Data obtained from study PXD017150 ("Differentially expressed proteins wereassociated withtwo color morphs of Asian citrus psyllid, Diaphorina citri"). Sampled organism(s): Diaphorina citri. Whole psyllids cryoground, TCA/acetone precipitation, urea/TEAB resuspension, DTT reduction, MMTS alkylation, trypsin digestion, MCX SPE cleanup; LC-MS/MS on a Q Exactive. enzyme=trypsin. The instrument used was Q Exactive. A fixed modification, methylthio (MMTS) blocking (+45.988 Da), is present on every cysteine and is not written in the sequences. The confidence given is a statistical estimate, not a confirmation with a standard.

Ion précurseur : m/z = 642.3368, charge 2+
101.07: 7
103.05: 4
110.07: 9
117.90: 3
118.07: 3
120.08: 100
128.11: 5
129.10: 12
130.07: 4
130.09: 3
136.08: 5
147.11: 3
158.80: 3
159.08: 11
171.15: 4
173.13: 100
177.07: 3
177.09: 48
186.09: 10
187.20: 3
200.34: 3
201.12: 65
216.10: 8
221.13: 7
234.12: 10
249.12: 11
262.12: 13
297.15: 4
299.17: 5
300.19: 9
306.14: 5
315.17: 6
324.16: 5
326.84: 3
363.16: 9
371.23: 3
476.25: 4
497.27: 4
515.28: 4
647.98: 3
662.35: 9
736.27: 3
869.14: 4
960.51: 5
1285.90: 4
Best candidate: TVVTNFLANFTG (near certain)
Modifications: none
Molecular formula: C59H90N14O18
Theoretical neutral mass: 1282.6558 Da
Error: +2.6 ppm
Share of listed intensity explained: 82%
Bonds covered: 6 of 11
Protein match: ATP synthase subunit alpha, mitochondrial-like (LOC108253615, A0A3Q0JCM3)
Location: 535-546
Species: Diaphorina citri
Precursor neutral mass: 1282.659 Da
Residues whose order the peaks leave open: T1-V2, T4-N5, L7-N9, T11-G12
Interpreted peaks: 177.09 y2+ +TG, 324.16 y3+ +F, 201.12 b2+ +TV, 300.19 b3+ +V, 515.28 b5+ +TN, 662.35 b6+ +F, 960.51 b9+ +LAN, 159.08 y2-H2O+, 306.14 y3-H2O+, 497.27 b5-H2O+, 173.13 a2+, 186.09 int AN, 216.10 int TN, 221.13 int FT-CO, 234.12 int NF-CO, 249.12 int FT, 262.12 int NF, 297.15 int VTN-H2O, 299.17 int LAN, 315.17 int VTN, 363.16 int TNF, 476.25 int TNFL, 120.08 imm(F)